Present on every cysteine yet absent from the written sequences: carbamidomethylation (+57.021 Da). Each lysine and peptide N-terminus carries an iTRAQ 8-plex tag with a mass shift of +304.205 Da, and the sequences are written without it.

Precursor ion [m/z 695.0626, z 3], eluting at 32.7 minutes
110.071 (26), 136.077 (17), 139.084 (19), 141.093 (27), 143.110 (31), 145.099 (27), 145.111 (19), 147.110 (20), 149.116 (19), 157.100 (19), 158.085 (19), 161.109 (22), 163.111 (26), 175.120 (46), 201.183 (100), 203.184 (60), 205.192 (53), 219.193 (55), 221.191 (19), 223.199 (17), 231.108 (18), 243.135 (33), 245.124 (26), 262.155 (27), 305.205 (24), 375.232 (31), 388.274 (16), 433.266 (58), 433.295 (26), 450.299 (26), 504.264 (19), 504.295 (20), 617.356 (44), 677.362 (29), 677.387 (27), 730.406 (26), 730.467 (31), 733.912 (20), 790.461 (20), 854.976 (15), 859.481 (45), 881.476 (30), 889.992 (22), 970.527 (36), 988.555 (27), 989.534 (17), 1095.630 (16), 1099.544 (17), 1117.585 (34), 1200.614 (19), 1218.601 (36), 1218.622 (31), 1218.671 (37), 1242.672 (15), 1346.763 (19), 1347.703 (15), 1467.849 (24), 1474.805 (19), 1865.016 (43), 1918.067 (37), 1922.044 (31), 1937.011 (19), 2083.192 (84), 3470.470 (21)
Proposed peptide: QKTEEELLEISR (99%)
Formula: C76[13C]14H155N23[15N]2O30
Precursor mass error: -5.9 ppm
Cleavages seen: 10 of 11
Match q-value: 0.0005
Precursor neutral mass: 2082.166 Da
Assignments: 175.120 [y(1)], 245.124 [y(2)-17], 262.155 [y(2)], 375.232 [y(3)], 433.266 [b(1)], 433.295 [b(2)(2+)], 617.356 [y(5)], 677.387 [b(6)(2+)], 733.912 [b(7)(2+)], 790.461 [b(8)(2+)], 854.976 [b(9)(2+)], 859.481 [y(7)], 970.527 [y(8)-18], 1099.544 [y(9)-18], 1117.585 [y(9)], 1200.614 [y(10)-18], 1218.622 [y(10)], 2083.192 [prec]

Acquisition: The sample material stems from Felis catus. Cats were orally infected with Toxoplasma gondii PRU cysts or given PBS, and six organs were harvested on day 7 post-infection. iTRAQ 8-plex proteomics compared infected and control cats in each organ. Conditions of this sample: time: 7 days post-infection. Proteins were digested with trypsin. Data were collected on TripleTOF 5600.